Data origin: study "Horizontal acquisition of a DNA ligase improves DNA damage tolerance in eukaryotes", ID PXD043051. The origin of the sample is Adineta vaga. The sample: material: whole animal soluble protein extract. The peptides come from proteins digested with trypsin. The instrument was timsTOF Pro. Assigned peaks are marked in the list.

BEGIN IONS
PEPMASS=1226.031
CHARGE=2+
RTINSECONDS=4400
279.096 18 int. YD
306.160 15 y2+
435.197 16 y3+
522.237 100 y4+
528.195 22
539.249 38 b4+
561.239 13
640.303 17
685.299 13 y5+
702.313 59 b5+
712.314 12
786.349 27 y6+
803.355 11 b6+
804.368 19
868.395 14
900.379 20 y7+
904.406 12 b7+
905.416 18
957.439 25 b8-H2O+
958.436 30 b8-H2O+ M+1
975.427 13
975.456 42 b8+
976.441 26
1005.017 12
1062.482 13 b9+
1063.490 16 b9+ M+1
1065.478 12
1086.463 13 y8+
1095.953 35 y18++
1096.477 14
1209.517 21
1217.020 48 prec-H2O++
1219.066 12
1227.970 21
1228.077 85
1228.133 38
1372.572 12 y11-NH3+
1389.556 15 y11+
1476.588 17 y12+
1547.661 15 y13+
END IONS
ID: IFYDYTTASSTDWNTYSEMR
Est. probability: 99%
Lower-ranked matches: none close
Chemical formula: C109H151N25O38S
Explained intensity: 62%
Cleavages seen: 14 of 19
Observed mass: 2450.047 Da